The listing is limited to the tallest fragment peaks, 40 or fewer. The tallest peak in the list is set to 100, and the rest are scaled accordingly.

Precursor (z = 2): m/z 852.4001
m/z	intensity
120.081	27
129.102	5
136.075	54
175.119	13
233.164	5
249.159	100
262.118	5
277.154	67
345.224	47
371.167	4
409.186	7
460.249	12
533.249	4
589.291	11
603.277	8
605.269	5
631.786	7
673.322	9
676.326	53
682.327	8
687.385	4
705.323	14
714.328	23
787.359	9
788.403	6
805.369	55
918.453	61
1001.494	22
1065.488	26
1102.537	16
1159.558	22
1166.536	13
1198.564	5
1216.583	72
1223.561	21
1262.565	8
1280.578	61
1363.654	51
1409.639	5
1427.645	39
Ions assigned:
- 175.119: y1
- 345.224: y3
- 460.249: y4
- 589.291: y5
- 676.326: y6
- 805.369: y7
- 918.453: y8
- 1065.488: y9
- 533.249: y9^2
- 1166.536: y10
- 1223.561: y11
- 1280.578: y12
- 1427.645: y13
- 714.328: y13^2
- 277.154: b2
- 787.359: y7-18
- 1001.494: y9-64
- 1102.537: y10-64
- 1159.558: y11-64
- 603.277: y11-18^2
- 1216.583: y12-64
- 1262.565: y12-18
- 631.786: y12-18^2
- 1363.654: y13-64
- 1409.639: y13-18
- 682.327: y13-64^2
- 705.323: y13-18^2
- 249.159: a2
- 262.118: int FGG
- 120.081: immonium F
- 136.075: immonium Y
Match: YLFGGTM(ox)LESEDGLR
Posterior probability: 0.99
Could also be: -
Modified residues: oxidation on M7
Molecular formula: C74H114N18O26S
Monoisotopic mass: 1702.7872 Da
Backbone bonds with an ion: 12 of 14
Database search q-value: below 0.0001
Taxon: Sordaria macrospora
Neutral mass: 1702.786 Da

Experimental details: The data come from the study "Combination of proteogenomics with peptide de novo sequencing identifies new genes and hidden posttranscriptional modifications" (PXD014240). Origin (species): Sordaria macrospora. Sample details: strain: R19027 (wild type); genotype: wild type; genome: PRJNA391581; material: mycelium; time: 7 days; medium: BMM liquid medium; method: trypsin digestion, pH 8. Enzymatic digestion was performed using trypsin.